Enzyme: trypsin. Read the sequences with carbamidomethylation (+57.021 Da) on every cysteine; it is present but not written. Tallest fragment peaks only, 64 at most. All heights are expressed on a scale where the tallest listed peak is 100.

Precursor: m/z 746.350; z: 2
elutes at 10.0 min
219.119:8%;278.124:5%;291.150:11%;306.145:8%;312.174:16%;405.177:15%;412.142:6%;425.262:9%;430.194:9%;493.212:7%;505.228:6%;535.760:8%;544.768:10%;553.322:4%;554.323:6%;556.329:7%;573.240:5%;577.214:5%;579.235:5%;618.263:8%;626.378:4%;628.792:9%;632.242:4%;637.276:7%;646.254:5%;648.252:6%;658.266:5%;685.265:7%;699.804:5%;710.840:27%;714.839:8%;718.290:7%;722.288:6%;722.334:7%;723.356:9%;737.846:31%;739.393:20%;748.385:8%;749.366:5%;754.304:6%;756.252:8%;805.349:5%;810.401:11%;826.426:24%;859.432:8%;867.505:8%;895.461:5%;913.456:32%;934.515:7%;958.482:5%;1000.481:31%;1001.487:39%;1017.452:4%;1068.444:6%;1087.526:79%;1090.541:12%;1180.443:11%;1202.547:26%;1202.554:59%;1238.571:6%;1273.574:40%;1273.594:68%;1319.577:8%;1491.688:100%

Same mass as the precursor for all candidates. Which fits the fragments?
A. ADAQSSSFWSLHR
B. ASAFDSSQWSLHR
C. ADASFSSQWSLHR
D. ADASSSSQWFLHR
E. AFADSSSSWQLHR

Answer E: AFADSSSSWQLHR.

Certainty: confident
Fragment ions: 312.174 (y2), 405.177 (b4), 425.262 (y3), 535.760 (y9-NH3++), 553.322 (y4), 579.235 (b6), 628.792 (y11-NH3++), 648.252 (b7-H2O), 710.840 (y12++), 737.846 (prec-NH3++), 739.393 (y5), 826.426 (y6), 895.461 (y7-H2O), 913.456 (y7), 1000.481 (y8), 1001.487 (y8 isotope), 1087.526 (y9), 1202.554 (y10), 1273.594 (y11), 1491.688 (prec)